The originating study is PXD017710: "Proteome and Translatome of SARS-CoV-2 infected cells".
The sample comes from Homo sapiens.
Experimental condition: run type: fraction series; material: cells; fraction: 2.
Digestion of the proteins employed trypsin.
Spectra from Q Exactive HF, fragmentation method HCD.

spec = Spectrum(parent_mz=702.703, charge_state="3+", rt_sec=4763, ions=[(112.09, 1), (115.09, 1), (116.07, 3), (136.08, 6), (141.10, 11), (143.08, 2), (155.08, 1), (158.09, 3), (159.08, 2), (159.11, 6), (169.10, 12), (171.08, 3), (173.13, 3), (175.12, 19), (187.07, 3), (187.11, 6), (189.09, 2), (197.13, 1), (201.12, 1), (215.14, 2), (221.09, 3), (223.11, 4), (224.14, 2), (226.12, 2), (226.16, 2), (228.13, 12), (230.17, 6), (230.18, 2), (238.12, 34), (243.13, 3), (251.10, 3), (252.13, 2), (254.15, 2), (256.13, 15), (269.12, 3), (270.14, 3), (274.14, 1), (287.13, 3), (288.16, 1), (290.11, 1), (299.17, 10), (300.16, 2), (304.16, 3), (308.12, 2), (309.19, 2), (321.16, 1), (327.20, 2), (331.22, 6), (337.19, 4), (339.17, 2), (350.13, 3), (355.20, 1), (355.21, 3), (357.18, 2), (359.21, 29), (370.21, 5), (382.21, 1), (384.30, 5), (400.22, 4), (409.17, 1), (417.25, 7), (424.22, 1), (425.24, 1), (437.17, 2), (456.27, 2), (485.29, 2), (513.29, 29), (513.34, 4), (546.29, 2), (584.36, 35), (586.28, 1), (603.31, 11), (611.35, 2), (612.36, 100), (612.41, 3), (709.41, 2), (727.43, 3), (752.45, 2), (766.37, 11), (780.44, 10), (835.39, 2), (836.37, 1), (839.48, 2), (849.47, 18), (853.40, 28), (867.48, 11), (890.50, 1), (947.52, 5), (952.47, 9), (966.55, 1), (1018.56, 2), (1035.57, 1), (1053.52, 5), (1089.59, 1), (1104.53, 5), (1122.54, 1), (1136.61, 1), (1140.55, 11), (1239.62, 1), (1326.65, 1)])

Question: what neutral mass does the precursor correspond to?
Mass (neutral) 2105.087 Da, computed as (m/z − 1.00728) × 3.

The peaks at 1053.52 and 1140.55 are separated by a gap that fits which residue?
That is a gap of 87.03, so it matches serine (S) (residue mass 87.03).

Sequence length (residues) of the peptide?
Residues: 18.

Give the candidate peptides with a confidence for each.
{"[+229.1629]-EPGVPASVSTVSYGELER": "99%"}

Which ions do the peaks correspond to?
612.36	b4
584.36	a4
238.12	internal PAS-H2O
359.21	b1
513.29	b3
853.40	y7
175.12	y1
849.47	b7-H2O
256.13	internal PAS
169.10	internal PA
603.31	y5
867.48	b7
1140.55	y10
141.10	internal PA-CO
766.37	y6
780.44	b6
952.47	y8
417.25	y3
159.11	internal SV-CO
230.17	whole tag
331.22	a1
136.08	imm(Y)
187.11	internal SV
1053.52	y9
223.11	internal SY-CO
400.22	y3-NH3
173.13	internal TV-CO
270.14	internal VST-H2O
243.13	internal EL
221.09	internal YG
287.13	y2-NH3
350.13	internal YGE
158.09	y1-NH3
187.07	internal GE
171.08	internal ST-H2O
304.16	y2
251.10	internal SY
456.27	b2
546.29	y4
308.12	internal SYG
215.14	internal EL-CO
752.45	a6
300.16	internal GEL
437.17	internal SYGE
839.48	a7
254.15	internal PGV
485.29	a3
159.08	internal AS
189.09	internal ST
709.41	b5
835.39	y7-H2O
290.11	internal SYG-H2O
1326.65	y12
1122.54	y10-H2O
586.28	y5-NH3
355.20	internal VPAS
112.09	imm(R-NH3)
966.55	b8
197.13	internal VP
1239.62	y11
1136.61	b10-H2O
836.37	y7-NH3
155.08	internal PG
274.14	internal SVS
1035.57	b9-H2O
201.12	internal TV
288.16	internal VST

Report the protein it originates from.
Isoform 2 of Myosin-14 (MYH14, Q7Z406-2), residues 227 to 244.

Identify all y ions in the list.
y1, y2, y3, y4, y5, y6, y7, y8, y9, y10, y11 and y12.